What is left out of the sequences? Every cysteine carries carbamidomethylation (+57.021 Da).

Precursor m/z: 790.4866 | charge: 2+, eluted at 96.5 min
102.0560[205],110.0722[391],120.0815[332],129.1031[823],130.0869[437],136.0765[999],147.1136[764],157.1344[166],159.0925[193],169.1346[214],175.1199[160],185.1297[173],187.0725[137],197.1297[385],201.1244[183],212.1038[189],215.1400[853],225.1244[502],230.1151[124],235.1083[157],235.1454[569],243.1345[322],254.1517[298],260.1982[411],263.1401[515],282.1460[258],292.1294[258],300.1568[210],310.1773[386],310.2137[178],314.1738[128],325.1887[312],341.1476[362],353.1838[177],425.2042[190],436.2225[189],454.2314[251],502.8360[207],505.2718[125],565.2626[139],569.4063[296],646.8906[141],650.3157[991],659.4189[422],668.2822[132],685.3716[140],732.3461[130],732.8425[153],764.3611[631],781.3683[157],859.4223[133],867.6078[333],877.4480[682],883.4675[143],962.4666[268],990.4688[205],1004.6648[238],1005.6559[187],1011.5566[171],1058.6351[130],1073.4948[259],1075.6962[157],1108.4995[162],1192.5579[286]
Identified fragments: 147.1136 is y(1) | 260.1982 is y(2) | 569.4063 is y(5) | 867.6078 is y(8) | 1004.6648 is y(9) | 502.8360 is y(9)^2+ | 1075.6962 is y(10) | 659.4189 is y(12)^2+ | 263.1401 is b(2) | 505.2718 is b(4) | 883.4675 is b(8) | 1011.5566 is b(9) | 129.1031 is y(1)-H2O | 130.0869 is y(1)-NH3 | 235.1454 is a(2) | 310.2137 is internal PVI | 314.1738 is internal LEA | 102.0560 is immonium E | 110.0722 is immonium H | 136.0765 is immonium Y
Match: YVLEAHGLKPVILK
Chance of being right: 0.99
Modified residues: none; Calculated monoisotopic mass: 1578.9497 Da; Intensity explained: 39%; Bonds covered: 8 of 13; Protein's organism: Homo sapiens; Observed mass: 1578.959 Da; Order taken from the database: Y1-V2, L3-E4, G7-L8, P10-I12

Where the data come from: Sample from Homo sapiens. Proteolysis was carried out with trypsin. MS2 fragmentation method: HCD.